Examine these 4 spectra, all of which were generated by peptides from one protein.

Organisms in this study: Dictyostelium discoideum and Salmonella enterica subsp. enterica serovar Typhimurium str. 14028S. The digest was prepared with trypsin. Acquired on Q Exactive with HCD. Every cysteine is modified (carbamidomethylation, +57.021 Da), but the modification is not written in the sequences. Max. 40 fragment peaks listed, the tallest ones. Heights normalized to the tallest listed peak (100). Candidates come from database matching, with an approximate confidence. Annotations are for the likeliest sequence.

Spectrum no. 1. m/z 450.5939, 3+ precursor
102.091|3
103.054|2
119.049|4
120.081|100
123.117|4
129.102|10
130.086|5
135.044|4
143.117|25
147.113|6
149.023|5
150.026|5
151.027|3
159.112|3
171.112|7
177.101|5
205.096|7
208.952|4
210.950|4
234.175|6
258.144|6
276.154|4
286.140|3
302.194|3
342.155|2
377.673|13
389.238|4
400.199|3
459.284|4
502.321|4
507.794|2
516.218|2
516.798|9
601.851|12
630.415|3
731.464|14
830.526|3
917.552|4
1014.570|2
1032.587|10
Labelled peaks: y1 +K (147.113) | y2 +E (276.154) | y3 +I (389.238) | y4 +L (502.321) | y5 +K (630.415) | y6 +T (731.464) | y7 +V (830.526) | y8^2 +S (459.284) | y9 +D (1032.587) | y9^2 (516.798) | y11^2 +GI (601.851) | b2 +FG (205.096) | y1-H2O (129.102) | y1-NH3 (130.086) | y2-H2O (258.144) | y9-H2O (1014.570) | y9-H2O^2 (507.794) | a2 (177.101) | GI-CO internal (143.117) | GI internal (171.112) | GID internal (286.140) | F immonium (120.081)
Peptide matches: {"FGIDSVTKLIEK": "firm, 99%"}

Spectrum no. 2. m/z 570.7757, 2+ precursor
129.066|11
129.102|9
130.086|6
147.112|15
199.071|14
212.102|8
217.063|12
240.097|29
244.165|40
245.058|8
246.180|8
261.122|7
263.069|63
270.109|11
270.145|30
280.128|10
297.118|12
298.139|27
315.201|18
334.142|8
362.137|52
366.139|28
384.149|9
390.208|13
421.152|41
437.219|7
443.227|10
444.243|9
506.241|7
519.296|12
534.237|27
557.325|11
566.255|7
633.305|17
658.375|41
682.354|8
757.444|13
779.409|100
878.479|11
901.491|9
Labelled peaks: y1 +K (147.112) | y2 +V (246.180) | y4 +CI (519.296) | y5 +Y (682.354) | y6 +P (779.409) | y6^2 (390.208) | y7 +V (878.479) | b2 +M(+15.99)D (263.069) | b3 +V (362.137) | y1-H2O (129.102) | y1-NH3 (130.086) | b2-CH4SO (199.071) | b2-H2O (245.058) | b3-CH4SO (298.139) | a3 (334.142) | PYC internal (421.152) | PYCI internal (534.237) | PYCIV internal (633.305)
Peptide matches: {"M(+15.99)DVPYCIVK": "firm, 99%"}

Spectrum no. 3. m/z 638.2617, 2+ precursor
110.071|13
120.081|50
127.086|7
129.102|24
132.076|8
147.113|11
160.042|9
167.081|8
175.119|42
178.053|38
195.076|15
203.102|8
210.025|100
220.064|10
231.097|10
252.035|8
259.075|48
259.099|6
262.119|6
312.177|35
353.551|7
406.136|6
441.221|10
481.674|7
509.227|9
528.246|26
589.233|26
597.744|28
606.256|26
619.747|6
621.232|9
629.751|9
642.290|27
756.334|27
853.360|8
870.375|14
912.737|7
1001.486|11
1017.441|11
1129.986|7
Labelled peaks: y1 +R (175.119) | y2 +H (312.177) | y3 +E (441.221) | y4 +S (528.246) | y5 +N (642.290) | y6 +N (756.334) | y7 +N (870.375) | y8 +F (1017.441) | y8^2 (509.227) | b2 +(-17.03)-QM(+15.99) (259.075) | b3 +F (406.136) | y7-NH3 (853.360) | b2-CH4SO (195.076) | precursor-CH4SO^2 (606.256) | precursor-NH3^2 (629.751) | FN internal (262.119) | H immonium (110.071) | F immonium (120.081)
Peptide matches: {"(-17.03)-QM(+15.99)FNNNSEHR": "firm, 99%"}

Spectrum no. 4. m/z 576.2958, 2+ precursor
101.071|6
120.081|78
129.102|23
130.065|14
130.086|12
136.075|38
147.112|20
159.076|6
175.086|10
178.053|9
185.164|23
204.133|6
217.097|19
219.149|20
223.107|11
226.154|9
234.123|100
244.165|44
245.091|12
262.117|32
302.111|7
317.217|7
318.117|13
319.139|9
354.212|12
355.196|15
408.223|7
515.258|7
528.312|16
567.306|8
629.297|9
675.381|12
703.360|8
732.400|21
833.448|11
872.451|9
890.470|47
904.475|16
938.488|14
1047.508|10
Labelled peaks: y1 +K (147.112) | y2 +P (244.165) | y5 +GVQ (528.312) | y6 +F (675.381) | y7 +G (732.400) | y8 +T (833.448) | y9 +G (890.470) | b2 +NF (262.117) | b3 +G (319.139) | y1-H2O (129.102) | y1-NH3 (130.086) | y2-H2O (226.154) | y3-H2O (354.212) | y3-NH3 (355.196) | y8-H2O^2 (408.223) | y9-H2O (872.451) | b2-NH3 (245.091) | b3-NH3 (302.111) | a2 (234.123) | GT internal (159.076) | Q immonium (101.071) | F immonium (120.081)
Peptide matches: {"NFGTGFGVQPK": "firm, 99%"}

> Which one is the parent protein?
Large ribosomal subunit protein eL8 (rpl7a, Q54ZD1, Dictyostelium discoideum).

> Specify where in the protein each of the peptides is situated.
NFGTGFGVQPK (53-63), FGIDSVTKLIEK (157-168), MDVPYCIVK (196-204), QMFNNNSEHR (243-252).

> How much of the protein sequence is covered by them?
Coverage: 42 of 285 residues, 15%.